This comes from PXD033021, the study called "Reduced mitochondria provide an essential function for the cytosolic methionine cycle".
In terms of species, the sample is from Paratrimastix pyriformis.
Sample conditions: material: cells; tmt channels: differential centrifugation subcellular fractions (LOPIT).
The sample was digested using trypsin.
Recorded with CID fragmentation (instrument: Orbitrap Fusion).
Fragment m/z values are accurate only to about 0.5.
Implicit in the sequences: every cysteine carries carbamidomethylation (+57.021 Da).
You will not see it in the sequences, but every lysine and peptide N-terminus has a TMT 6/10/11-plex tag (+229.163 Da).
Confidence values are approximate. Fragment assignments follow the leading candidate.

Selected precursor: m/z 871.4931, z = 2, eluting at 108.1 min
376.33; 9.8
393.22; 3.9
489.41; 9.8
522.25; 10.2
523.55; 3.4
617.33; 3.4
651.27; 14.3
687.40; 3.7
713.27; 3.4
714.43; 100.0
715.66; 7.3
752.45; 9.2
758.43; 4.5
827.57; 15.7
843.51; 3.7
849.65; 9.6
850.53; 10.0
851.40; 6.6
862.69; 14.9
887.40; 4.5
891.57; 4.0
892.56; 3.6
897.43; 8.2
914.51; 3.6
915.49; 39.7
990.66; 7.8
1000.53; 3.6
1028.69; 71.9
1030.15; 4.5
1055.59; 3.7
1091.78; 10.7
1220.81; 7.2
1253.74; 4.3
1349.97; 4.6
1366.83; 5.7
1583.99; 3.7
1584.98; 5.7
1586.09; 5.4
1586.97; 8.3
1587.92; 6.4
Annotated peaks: 376.33 y1, 489.41 y2, 617.33 y3, 714.43 y4, 827.57 y5, 990.66 y6, 1091.78 y7, 1220.81 y8, 393.22 b1, 522.25 b2, 651.27 b3, 752.45 b4, 915.49 b5, 1028.69 b6, 1253.74 b8, 1366.83 b9, 897.43 b5-H2O, 887.40 a5, 1000.53 a6, 862.69 precursor-H2O^2
Potential peptides:
- YEETYIPQLK - 0.99
PTMs: only the fixed ones; Elemental formula: C76[13C]8H130N14[15N]2O23; Monoisotopic mass: 1740.9704 Da; Explained intensity: 77%; Bonds covered: 9 of 9; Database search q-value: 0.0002; Protein match: G2/mitotic-specific cyclin-B (PAPYR_4043, A0ABQ8UNB7); Location: 266-275; Protein's organism: Paratrimastix pyriformis; Measured neutral mass: 1740.972 Da